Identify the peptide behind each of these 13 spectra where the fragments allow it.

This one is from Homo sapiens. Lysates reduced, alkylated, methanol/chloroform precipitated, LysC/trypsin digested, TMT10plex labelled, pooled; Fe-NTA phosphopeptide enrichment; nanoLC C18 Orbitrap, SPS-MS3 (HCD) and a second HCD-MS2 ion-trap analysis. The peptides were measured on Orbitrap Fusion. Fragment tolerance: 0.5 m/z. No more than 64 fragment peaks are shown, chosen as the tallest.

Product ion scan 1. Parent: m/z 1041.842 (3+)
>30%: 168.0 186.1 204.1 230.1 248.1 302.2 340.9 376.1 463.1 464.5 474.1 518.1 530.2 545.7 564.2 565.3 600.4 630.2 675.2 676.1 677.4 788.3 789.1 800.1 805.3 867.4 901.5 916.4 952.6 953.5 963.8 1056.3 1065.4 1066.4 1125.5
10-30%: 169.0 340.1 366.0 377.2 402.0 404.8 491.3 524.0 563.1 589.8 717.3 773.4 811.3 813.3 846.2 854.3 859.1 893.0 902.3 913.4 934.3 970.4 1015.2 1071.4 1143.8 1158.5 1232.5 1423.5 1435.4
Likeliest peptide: unknown

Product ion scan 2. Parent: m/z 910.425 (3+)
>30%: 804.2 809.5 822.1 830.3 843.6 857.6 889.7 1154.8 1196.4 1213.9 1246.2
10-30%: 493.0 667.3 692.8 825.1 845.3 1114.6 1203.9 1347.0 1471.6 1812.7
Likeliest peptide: no reliable match

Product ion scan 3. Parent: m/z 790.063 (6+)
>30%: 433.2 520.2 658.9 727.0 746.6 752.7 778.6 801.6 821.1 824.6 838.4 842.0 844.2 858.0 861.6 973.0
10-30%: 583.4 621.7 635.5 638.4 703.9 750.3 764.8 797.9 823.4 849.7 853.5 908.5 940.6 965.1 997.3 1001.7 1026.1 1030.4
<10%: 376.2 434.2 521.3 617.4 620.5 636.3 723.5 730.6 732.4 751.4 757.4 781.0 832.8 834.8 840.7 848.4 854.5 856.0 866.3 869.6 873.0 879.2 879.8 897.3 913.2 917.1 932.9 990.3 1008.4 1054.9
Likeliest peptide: not identified

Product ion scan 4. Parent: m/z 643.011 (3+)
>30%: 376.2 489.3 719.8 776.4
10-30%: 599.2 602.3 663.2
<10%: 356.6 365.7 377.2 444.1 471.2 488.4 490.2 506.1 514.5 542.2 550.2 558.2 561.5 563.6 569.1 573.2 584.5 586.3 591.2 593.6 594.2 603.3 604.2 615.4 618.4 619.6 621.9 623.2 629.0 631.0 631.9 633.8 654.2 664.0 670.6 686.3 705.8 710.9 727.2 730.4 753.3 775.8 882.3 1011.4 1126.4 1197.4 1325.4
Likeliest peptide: (+229.16)-S(+79.97)TAALEEDAQILK(+229.16) 75%; or (+229.16)-ST(+79.97)AALEEDAQILK(+229.16) 25%
These differ only in where the modification sits.
Matched peaks for the leading candidate:
376.2	y1
489.3	y2
602.3	y3
730.4	y4
569.1	b3
753.3	b5
882.3	b6
1011.4	b7
1126.4	b8
563.6	b8++
599.2	b9++
1325.4	b10
663.2	b10++
719.8	b11++
776.4	b12++
542.2	b4-H3PO4
623.2	b4-NH3
710.9	b11-H2O++
377.2	y1 13C
490.2	y2 13C
603.3	y3 13C

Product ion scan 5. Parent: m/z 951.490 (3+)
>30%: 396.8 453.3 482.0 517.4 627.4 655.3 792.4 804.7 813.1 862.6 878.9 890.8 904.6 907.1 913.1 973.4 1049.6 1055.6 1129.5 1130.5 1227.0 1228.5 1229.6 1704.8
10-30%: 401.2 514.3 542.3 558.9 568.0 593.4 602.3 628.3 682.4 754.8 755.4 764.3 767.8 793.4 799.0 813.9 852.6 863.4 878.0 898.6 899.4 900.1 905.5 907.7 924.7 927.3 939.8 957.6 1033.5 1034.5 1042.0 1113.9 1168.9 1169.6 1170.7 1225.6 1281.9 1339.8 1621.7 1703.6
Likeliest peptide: (+229.16)-AAGIIHLGATS(+79.97)C(+57.02)YVGDNTDLIILR 70%; or (+229.16)-AAGIIHLGAT(+79.97)SC(+57.02)YVGDNTDLIILR 25%
These differ only in where the modification sits.
Matched peaks for the leading candidate:
401.2	y3
514.3	y4
627.4	y5
957.6	y8
1129.5	y10
1228.5	y11
542.3	b4
655.3	b5
792.4	b6
396.8	b6++
453.3	b7++
482.0	b8++
1033.5	b9
517.4	b9++
568.0	b10++
813.1	b13++
862.6	b14++
890.8	b15++
1055.6	b18++
1113.9	b19++
1227.0	b21++
1339.8	b23++
602.3	b11-H3PO4++
682.4	b12-H3PO4++
764.3	b13-H3PO4++ or a6
767.8	y13-NH3++ or y13-H2O++
628.3	y5 13C
793.4	b6 13C
1034.5	b9 13C
1130.5	y10 13C
1229.6	y11 13C

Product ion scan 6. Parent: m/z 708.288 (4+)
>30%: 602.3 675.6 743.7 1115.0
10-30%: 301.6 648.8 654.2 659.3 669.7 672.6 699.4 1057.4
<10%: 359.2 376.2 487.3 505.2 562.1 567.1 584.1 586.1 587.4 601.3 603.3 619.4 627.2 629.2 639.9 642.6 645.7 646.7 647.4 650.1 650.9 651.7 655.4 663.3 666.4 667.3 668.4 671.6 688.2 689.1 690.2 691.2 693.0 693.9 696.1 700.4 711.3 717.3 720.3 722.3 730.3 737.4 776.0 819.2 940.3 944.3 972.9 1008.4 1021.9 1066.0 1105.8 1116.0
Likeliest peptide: (+229.16)-M(+15.99)DDDS(+79.97)YS(+79.97)HHSGLEYADPEK(+229.16) 40%; or (+229.16)-M(+15.99)DDDSYS(+79.97)HHS(+79.97)GLEYADPEK(+229.16) 25%; or (+229.16)-M(+15.99)DDDS(+79.97)YSHHS(+79.97)GLEYADPEK(+229.16) 25%
These differ only in where the modification sits.
Matched peaks for the leading candidate:
376.2	y1
505.2	y2
602.3	y3
301.6	y3++
717.3	y4
722.3	b4
940.3	b13++
1021.9	b14++
1057.4	b15++
1115.0	b16++
487.3	y2-H2O
699.4	y4-H2O
972.9	b14-H3PO4++
1008.4	b15-H3PO4++
672.6	b15-H3PO4+++
1066.0	b16-H3PO4++
669.7	y10++ or b8-H2O++
743.7	b16+++ or b17-H3PO4+++
603.3	y3 13C

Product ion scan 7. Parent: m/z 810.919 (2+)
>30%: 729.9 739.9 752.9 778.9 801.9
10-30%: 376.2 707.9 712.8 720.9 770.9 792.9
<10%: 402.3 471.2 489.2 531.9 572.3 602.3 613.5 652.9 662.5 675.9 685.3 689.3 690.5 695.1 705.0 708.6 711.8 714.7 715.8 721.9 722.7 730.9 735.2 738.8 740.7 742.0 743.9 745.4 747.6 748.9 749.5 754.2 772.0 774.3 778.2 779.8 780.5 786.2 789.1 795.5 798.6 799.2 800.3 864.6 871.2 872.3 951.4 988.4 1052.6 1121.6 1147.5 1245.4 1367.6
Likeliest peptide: none found

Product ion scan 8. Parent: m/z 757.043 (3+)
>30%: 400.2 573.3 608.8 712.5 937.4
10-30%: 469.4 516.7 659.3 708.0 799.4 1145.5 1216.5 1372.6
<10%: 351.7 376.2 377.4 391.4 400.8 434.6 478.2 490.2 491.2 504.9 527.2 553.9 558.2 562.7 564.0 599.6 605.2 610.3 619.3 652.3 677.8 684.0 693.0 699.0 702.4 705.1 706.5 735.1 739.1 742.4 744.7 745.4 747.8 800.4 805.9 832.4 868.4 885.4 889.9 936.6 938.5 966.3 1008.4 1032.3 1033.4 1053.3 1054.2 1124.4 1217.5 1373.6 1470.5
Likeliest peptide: (+229.16)-SSSPAPEFLASS(+79.97)PPDNK(+229.16) 98%
Molecular formula: C91[13C]8H156N21[15N]2O35P
Monoisotopic mass: 2268.1081 Da
Cleavages seen: 12 of 16
Matched peaks:
376.2	y1
490.2	y2
605.2	y3
702.4	y4
351.7	y4++
799.4	y5
400.2	y5++
966.3	y6
1053.3	y7
527.2	y7++
1124.4	y8
562.7	y8++
619.3	y9++
693.0	y10++
805.9	y12++
889.9	y14++
659.3	b5
885.4	b7
1032.3	b8
516.7	b8++
1145.5	b9
573.3	b9++
1216.5	b10
608.8	b10++
652.3	b11++
1470.5	b12
868.4	y6-H3PO4
434.6	y6-H3PO4++
478.2	y7-H3PO4++
610.3	y9-H2O++
1372.6	b12-H3PO4
377.4	y1 13C
800.4	y5 13C
1033.4	b8 13C
1054.2	y7 13C
1217.5	b10 13C
1373.6	b12-H3PO4 13C

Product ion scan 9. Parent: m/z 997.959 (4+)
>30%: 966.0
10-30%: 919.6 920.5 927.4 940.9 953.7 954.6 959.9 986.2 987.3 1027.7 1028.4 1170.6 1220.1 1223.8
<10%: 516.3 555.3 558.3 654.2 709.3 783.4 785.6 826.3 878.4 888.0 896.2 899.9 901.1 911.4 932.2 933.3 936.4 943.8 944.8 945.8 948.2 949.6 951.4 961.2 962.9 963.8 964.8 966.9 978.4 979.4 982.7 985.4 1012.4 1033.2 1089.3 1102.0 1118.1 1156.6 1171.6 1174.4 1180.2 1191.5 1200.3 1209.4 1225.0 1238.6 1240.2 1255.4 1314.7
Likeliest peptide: none found

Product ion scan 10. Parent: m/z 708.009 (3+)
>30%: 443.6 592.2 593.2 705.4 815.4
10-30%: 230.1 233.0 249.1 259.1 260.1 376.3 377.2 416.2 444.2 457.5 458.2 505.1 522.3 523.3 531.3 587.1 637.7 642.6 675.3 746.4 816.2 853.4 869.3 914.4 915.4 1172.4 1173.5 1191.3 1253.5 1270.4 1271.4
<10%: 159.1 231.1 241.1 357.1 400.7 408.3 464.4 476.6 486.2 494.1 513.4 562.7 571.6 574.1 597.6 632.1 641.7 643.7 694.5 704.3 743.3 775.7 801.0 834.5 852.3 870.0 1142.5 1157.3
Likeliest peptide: (+229.16)-WNTDS(+79.97)VEEFLSEK(+229.16) 90%; or (+229.16)-WNT(+79.97)DSVEEFLSEK(+229.16) 10%
These differ only in where the modification sits.
Molecular formula: C86[13C]8H143N18[15N]2O33P
Monoisotopic mass: 2121.0073 Da
Cleavages seen: 7 of 12
Matched peaks for the leading candidate:
376.3	y1
505.1	y2
592.2	y3
705.4	y4
852.3	y5
416.2	b1
571.6	b7++
1270.4	b8
834.5	y5-H2O
815.4	b5-H3PO4
914.4	b6-H3PO4
522.3	b7-H3PO4++
1172.4	b8-H3PO4
746.4	y10++ or b4
675.3	parent-H3PO4+++
159.1	immonium W
593.2	y3 13C
1271.4	b8 13C

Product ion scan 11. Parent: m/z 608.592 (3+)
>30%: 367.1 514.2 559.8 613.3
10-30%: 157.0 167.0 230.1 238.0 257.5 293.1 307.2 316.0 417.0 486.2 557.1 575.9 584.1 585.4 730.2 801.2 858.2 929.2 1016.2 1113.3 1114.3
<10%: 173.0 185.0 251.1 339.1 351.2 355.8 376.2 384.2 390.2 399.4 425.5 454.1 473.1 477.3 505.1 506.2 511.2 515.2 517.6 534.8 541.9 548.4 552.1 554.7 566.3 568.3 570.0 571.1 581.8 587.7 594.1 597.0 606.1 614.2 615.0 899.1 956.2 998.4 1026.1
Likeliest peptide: (+229.16)-HFVPSAGADS(+79.97)ETHC(+57.02) 80%; or (+229.16)-HFVPSAGADSET(+79.97)HC(+57.02) 10%; or (+229.16)-HFVPS(+79.97)AGADSETHC(+57.02) 5%
These differ only in where the modification sits.
Matched peaks for the leading candidate:
316.0	y2
417.0	y3
899.1	y7
956.2	y8
606.1	y11++
367.1	b1
257.5	b2++
613.3	b3
307.2	b3++
355.8	b4++
730.2	y6-H3PO4
801.2	y7-H3PO4
858.2	y8-H3PO4
929.2	y9-H3PO4
505.1	y9-H2O++
1016.2	y10-H3PO4
1113.3	y11-H3PO4
557.1	y11-H3PO4++
339.1	a1
486.2	a2
585.4	a3
514.2	b2 or y9++
575.9	parent-H3PO4+++
614.2	b3 13C

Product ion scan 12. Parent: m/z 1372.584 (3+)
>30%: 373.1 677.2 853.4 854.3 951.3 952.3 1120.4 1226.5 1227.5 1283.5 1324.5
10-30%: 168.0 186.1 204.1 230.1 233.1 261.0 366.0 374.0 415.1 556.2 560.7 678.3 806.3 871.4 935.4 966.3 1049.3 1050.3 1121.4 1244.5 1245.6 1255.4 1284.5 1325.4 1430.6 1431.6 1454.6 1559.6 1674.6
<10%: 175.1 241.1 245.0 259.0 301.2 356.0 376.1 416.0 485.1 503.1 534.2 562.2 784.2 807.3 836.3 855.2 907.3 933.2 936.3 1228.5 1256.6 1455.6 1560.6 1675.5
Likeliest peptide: (+229.16)-ANFDEENAYFEDEEEDSSNVDLPYIPAENS(+79.97)PTR 99%
Molecular formula: C171[13C]4H253N41[15N]O71P
Monoisotopic mass: 4114.7320 Da
Cleavages seen: 17 of 32
Matched peaks:
175.1	y1
373.1	y3
951.3	y8
1227.5	y10
1324.5	y11
301.2	b1
415.1	b2
562.2	b3
677.2	b4
806.3	b5
935.4	b6
1049.3	b7
1120.4	b8
560.7	b8++
1283.5	b9
1430.6	b10
1559.6	b11
1674.6	b12
259.0	y2-NH3
356.0	y3-NH3
556.2	y5-H3PO4
836.3	y7-H2O
853.4	y8-H3PO4
933.2	y8-H2O
1226.5	y11-H3PO4
1454.6	y13-H3PO4
534.2	a3
907.3	a6
678.3	b4 13C
807.3	b5 13C
936.3	b6 13C
952.3	y8 13C
1050.3	b7 13C
1121.4	b8 13C
1228.5	y10 13C
1284.5	b9 13C
1325.4	y11 13C
1431.6	b10 13C
1455.6	y13-H3PO4 13C
1560.6	b11 13C
1675.5	b12 13C

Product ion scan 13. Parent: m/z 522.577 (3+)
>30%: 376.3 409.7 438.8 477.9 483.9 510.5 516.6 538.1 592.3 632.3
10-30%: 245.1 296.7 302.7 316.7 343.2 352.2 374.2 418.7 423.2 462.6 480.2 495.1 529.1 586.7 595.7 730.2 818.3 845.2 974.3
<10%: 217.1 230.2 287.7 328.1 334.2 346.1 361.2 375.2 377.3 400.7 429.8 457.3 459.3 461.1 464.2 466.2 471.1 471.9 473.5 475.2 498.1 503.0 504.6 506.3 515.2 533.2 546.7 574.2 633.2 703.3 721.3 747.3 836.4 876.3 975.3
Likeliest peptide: (+229.16)-SM(+15.99)S(+79.97)VDETDK(+229.16) 75%; or (+229.16)-S(+79.97)M(+15.99)SVDETDK(+229.16) 25%
These differ only in where the modification sits.
Matched peaks for the leading candidate:
376.3	y1
592.3	y3
296.7	y3++
721.3	y4
361.2	y4++
836.4	y5
418.7	y5++
464.2	b2
730.2	b4
845.2	b5
423.2	b5++
974.3	b6
538.1	b7++
595.7	b8++
574.2	y3-H2O
703.3	y4-H2O
352.2	y4-H2O++
818.3	y5-H2O
533.2	b3-H3PO4
632.3	b4-H3PO4
316.7	b4-H3PO4++
747.3	b5-H3PO4
374.2	b5-H3PO4++
876.3	b6-H3PO4
438.8	b6-H3PO4++
529.1	b7-H2O++
546.7	b8-H3PO4++
586.7	b8-H2O++
516.6	parent-H2O+++
377.3	y1 13C
633.2	b4-H3PO4 13C
975.3	b6 13C